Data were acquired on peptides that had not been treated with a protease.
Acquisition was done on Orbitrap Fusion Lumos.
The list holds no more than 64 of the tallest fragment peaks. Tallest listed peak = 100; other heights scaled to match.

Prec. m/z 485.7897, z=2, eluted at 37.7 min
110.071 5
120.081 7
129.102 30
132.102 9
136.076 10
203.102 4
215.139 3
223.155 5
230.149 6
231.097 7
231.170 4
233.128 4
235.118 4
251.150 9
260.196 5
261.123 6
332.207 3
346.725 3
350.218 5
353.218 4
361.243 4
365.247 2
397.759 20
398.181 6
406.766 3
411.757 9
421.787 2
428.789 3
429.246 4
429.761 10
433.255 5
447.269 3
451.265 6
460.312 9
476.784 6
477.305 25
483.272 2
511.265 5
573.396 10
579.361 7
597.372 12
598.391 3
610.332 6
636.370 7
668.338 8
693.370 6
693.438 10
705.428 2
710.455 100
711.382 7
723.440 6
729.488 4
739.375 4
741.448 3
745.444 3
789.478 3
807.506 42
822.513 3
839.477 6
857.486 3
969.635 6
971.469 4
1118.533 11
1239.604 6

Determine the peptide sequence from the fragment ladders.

For the precursor at m/z 485.7897 in charge state 2+, the neutral mass is 969.565 Da.

Reading the y ions from the C-terminus, with water plus a proton (19.018) as the start:
y1 132.102: +113.084 = L/I
y2 260.196: +128.094 = K
y3 361.243: +101.047 = T
y4 460.312: +99.069 = V
y5 573.396: +113.084 = L/I
y6 710.455: +137.059 = H
y7 807.506: +97.051 = P
Between the last y ion and the whole peptide (MH+): 163.07 = Y

Reading from the N-terminal end, the b series starts at a proton (1.007):
b2 261.123: +260.116 = maybe L/I + M(+15.99), or P + Y; order not shown
b3 398.181: +137.058 = H
b4 511.265: +113.084 = L/I
b5 610.332: +99.067 = V
b6 711.382: +101.050 = T
b7 839.477: +128.095 = K
Last b -> MH+ - H2O (whole peptide): 113.08 = L/I

The matched sequence, YPHIVTKL, has a theoretical mass of 969.565 Da. The masses do not tell L from I, so that choice is not read from the ladders.

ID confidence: confident, 99%
Fragment annotation: 132.102: y1 | 260.196: y2 | 361.243: y3 | 460.312: y4 | 573.396: y5 | 710.455: y6 | 807.506: y7 | 261.123: b2 | 398.181: b3 | 511.265: b4 | 610.332: b5 | 711.382: b6 | 839.477: b7 | 346.725: y6-H2O 2+ | 693.370: b6-H2O | 233.128: a2 | 483.272: a4 | 476.784: precursor-H2O 2+ | 223.155: internal-HI-CO | 230.149: internal-TK | 235.118: internal-PH | 251.150: internal-HI | 350.218: internal-HIV | 447.269: internal-PHIV | 451.265: internal-HIVT | 110.071: immonium H | 136.076: immonium Y